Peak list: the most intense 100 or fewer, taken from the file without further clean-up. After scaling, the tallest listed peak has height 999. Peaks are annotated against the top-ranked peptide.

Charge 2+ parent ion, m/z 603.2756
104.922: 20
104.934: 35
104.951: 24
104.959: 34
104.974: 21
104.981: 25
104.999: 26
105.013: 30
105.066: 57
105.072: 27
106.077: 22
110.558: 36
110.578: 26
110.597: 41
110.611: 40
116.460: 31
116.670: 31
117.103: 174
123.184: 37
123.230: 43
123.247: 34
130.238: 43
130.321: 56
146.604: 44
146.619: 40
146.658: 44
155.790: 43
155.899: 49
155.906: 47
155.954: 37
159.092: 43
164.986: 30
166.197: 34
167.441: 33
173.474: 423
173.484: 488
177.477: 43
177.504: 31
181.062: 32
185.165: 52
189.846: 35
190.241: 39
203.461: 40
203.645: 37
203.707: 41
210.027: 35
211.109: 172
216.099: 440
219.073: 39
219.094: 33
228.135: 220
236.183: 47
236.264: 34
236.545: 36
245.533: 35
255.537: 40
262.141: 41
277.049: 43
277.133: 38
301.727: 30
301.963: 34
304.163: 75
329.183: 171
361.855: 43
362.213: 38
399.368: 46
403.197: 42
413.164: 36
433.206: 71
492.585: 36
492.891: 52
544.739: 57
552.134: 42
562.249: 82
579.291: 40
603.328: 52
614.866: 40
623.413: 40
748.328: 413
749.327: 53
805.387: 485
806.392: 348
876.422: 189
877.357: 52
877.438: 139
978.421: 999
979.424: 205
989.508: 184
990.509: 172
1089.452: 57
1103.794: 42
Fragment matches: Imm-W 159.092 | b(2)-NH3 211.109 | b(2) 228.135 | y(2) 304.163 | b(3) 329.183 | y(3) 433.206 | y(8)-H2O++ 544.739 | y(4) 562.249 | y(5) 748.328 | y(5) iso1 749.327 | y(7) 978.421 | y(7) iso1 979.424 | y(8)-NH3 1089.452
Top candidate: VQTEWEERE
Reliability: very strong
Theoretical neutral mass: 1204.5360 Da
Share of listed intensity explained: 32%
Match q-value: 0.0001
Source protein: Biotin attachment protein (DVU_2224, Q729X3)
Protein positions: 208-216
Measured neutral mass: 1204.537 Da
Order taken from the database: V1-Q2, R8-E9
Probably co-isolated: SQLAPEQFER [z=2] - b(2) 216.099 | y(4) 579.291 | y(6) 805.387 | y(7) 876.422 | y(8) 989.508

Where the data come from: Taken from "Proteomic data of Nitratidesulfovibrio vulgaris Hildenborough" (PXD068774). The origin of the sample is Nitratidesulfovibrio vulgaris str. Hildenborough. Recorded for this sample: strain: Hildenborough DSM 644; material: whole cell pellet; treatment: no sulfamethoxazole; dose: 0 µM; medium: hydrogen, acetate, sulfate; time: day 31, late stationary phase; extract: tryptic digest of crude extract. For digestion, trypsin was used. Fragmentation was carried out by HCD, with Orbitrap Fusion as the instrument.